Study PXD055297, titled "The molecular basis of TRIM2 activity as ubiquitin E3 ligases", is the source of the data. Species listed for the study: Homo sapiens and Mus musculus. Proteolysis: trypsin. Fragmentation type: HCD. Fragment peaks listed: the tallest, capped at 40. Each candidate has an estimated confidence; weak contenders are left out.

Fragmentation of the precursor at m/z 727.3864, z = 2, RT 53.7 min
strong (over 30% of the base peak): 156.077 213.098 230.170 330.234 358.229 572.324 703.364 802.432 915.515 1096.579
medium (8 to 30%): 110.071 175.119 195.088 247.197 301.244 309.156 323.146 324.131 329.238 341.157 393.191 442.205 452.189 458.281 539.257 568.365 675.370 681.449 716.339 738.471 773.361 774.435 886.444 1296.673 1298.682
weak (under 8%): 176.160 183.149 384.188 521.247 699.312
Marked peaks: immonium H (110.071), y1 (156.077), y2-H2O (195.088), y2 (213.098), cleaved tag (230.170), a1 (301.244), y3-H2O (323.146), y3-NH3 (324.131), b1 (329.238), y3 (341.157), int. PTQG (384.188), y4 (442.205), b2 (458.281), y5-H2O (521.247), y5 (539.257), b3 (572.324), a4 (675.370), b4 (703.364), a5 (774.435), b5 (802.432), b6 (915.515)
Assignment: [+229.1629]-VENMVIPTQGH
Conf.: secure, 99%
Modified residues: a TMT 6/10/11-plex tag on the N-terminus
Formula: C60[13C]4H105N16[15N]O19S
Precursor error: -1.1 ppm
Backbone bonds with an ion: 10 of 10
Protein: Protein ERGIC-53 (Lman1, Q9D0F3)
Position in protein: 241-251
Precursor neutral mass: 1452.758 Da
Order not shown by the fragments: none